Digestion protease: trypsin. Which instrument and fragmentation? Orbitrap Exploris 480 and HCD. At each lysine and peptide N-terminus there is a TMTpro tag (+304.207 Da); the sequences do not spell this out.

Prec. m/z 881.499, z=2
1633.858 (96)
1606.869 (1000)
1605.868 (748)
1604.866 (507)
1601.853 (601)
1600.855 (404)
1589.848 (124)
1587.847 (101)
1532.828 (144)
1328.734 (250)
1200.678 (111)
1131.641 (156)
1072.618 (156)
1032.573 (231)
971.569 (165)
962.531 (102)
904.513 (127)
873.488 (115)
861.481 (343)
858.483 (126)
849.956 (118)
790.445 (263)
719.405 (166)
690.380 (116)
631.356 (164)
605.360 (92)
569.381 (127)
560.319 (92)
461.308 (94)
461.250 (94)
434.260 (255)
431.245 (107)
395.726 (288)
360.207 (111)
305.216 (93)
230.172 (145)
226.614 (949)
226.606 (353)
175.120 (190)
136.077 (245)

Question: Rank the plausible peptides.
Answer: {"EQQTLQVAVATGGR": "firm, 99%"}

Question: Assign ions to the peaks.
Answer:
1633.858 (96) [?]
1606.869 (1000) [?]
1605.868 (748) [?]
1604.866 (507) [?]
1601.853 (601) [?]
1600.855 (404) [?]
1589.848 (124) [?]
1587.847 (101) [?]
1532.828 (144) [?]
1328.734 (250) [y13]
1200.678 (111) [y12]
1131.641 (156) [b7]
1072.618 (156) [y11]
1032.573 (231) [b6]
971.569 (165) [y10]
962.531 (102) [?]
904.513 (127) [b5]
873.488 (115) [?]
861.481 (343) [?]
858.483 (126) [y9]
849.956 (118) [?]
790.445 (263) [?]
719.405 (166) [?]
690.380 (116) [b3]
631.356 (164) [y7]
605.360 (92) [?]
569.381 (127) [?]
560.319 (92) [y6]
461.308 (94) [?]
461.250 (94) [y5]
434.260 (255) [b1]
431.245 (107) [?]
395.726 (288) [?]
360.207 (111) [?]
305.216 (93) [whole tag]
230.172 (145) [?]
226.614 (949) [?]
226.606 (353) [?]
175.120 (190) [y1]
136.077 (245) [?]
Probably mixed in: GVGSNAATSQMAGGYS [z=2] - 461.31 [b2]; 605.36 [b4]; 719.41 [b5]; 790.45 [b6]; 861.48 [b7]; 962.53 [b8]